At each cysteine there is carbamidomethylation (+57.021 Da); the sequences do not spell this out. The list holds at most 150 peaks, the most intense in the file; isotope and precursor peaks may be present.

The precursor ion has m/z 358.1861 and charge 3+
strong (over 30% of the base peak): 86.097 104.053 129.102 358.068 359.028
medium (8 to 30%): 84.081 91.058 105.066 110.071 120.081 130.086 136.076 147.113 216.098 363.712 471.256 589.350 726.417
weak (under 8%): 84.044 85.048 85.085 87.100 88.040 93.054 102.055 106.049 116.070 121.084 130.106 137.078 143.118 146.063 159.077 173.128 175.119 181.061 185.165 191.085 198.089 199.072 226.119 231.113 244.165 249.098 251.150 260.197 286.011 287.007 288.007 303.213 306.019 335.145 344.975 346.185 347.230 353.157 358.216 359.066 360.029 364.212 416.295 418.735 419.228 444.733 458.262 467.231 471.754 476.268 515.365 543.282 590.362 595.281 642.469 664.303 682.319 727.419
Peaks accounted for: 147.113 [y1 +K], 260.197 [y2 +L], 347.230 [y3 +S], 476.268 [y4 +E], 589.350 [y5 +L], 726.417 [y6 +H], 363.712 [y6(2+)], 471.256 [y8(2+) +SQ], 129.102 [y1-H2O], 130.086 [y1-NH3], 458.262 [y4-H2O], 418.735 [y7-H2O(2+)], 419.228 [y7-NH3(2+)], 191.085 [a2], 198.089 [internal SQ-H2O], 216.098 [internal SQ], 251.150 [internal HL], 335.145 [internal SQH-H2O], 353.157 [internal SQH], 84.044 [immonium E-H2O], 84.081 [immonium K-NH3], 86.097 [immonium L/I], 102.055 [immonium E], 104.053 [immonium M], 110.071 [immonium H], 85.048 [immonium E-H2O isotope], 85.085 [immonium K-NH3 isotope], 87.100 [immonium L/I isotope], 130.106 [y1-H2O isotope], 364.212 [y6(2+) isotope], 471.754 [y8(2+) isotope], 727.419 [y6 isotope]
Interpretation: MSQHLESLK (prob. 99%)
PTMs: none
Theoretical neutral mass: 1071.5383 Da
Precursor error: -1.7 ppm
Precursor neutral mass: 1071.536 Da
Stretches of unproven order: S2-Q3

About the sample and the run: Sample: Caenorhabditis elegans. Experimental condition: material: whole animals, neuronal proteins labelled by TurboID; genotype: pkc-1(nj3) loss of function; pan-neuronal TurboID; time: young adult; extract: streptavidin-enriched proteins, total peptides. Digested with trypsin. How were the spectra acquired? On Q Exactive HF, using HCD.